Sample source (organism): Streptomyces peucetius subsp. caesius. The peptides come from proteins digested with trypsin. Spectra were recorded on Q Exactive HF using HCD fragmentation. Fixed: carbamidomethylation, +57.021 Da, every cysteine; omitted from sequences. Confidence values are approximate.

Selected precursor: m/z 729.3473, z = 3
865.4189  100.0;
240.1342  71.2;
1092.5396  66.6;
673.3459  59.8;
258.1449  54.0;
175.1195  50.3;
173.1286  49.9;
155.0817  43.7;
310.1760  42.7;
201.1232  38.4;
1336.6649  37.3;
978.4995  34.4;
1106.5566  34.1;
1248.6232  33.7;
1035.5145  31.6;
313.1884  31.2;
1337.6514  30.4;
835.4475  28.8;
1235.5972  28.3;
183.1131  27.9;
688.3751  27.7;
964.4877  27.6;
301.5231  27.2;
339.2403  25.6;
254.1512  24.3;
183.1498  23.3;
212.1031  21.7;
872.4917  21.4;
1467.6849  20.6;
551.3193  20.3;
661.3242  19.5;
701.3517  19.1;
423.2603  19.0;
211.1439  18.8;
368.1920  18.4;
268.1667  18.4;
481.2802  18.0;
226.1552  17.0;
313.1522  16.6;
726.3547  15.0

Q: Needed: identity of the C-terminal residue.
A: It is lysine (K).

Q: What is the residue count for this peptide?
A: Residues: 20.

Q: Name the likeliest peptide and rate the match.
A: {"LSGMTGTAMTEAAEFHQIYK": 0.99}

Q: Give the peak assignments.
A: 173.13 is a2 | 183.11 is b2-H2O | 201.12 is b2 | 240.13 is b3-H2O | 258.14 is b3 | 310.18 is y2 | 423.26 is y3 | 551.32 is y4 | 688.38 is y5 | 835.45 is y6 | 964.49 is y7 | 1035.51 is y8 | 1106.56 is y9 | 1235.60 is y10 | 1336.66 is y11 | 1467.68 is y12
Looks chimeric with: LPGVNLGFAAQTDR (2+), giving 175.12 is y1 | 211.14 is b2 | 268.17 is b3 | 481.28 is b5 | 661.32 is y6 | 865.42 is y8 | 978.50 is y9 | 1092.54 is y10